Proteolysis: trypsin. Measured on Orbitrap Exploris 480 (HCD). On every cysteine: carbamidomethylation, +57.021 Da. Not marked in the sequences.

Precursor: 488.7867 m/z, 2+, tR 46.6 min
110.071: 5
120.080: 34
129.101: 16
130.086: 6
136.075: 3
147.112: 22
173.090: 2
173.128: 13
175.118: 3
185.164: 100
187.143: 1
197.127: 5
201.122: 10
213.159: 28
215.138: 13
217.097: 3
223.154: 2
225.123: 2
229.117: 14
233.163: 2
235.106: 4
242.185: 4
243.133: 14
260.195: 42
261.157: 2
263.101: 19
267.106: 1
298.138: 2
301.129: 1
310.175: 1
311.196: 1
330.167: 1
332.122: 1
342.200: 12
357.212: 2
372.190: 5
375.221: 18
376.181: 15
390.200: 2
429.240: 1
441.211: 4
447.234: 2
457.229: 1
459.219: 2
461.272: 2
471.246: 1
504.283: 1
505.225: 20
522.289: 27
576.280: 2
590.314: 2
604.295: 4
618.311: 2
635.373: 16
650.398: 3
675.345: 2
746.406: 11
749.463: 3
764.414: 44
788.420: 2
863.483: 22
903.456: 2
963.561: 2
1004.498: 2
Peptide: IVEIFDLK (99%)
Modified residues: none; Calculated mass: 975.5641 Da; Intensity explained: 82%; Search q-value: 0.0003; Precursor neutral mass: 975.559 Da; Residues the ladder does not order: none
Assignments: {"120.080": "immonium F", "129.101": "y1-H2O", "130.086": "y1-NH3", "147.112": "y1", "185.164": "a2", "201.122": "int VE-CO", "213.159": "b2", "215.138": "int EI-CO", "225.123": "int EI-H2O", "229.117": "int VE", "233.163": "int IF-CO", "242.185": "y2-H2O", "243.133": "int EI", "260.195": "y2", "261.157": "int IF", "342.200": "b3", "357.212": "y3-H2O", "372.190": "int EIF-H2O", "375.221": "y3", "376.181": "int IFD", "390.200": "int EIF", "504.283": "y4-H2O", "505.225": "int EIFD", "522.289": "y4", "635.373": "y5", "746.406": "y6-H2O", "764.414": "y6", "863.483": "y7"}
Probable second peptide in the scan: FDSLTDLVEHYK (3+), giving b2 263.101, y2 310.175, y3 447.234, y5 675.345, y6 788.420, y7 903.456, y8 1004.498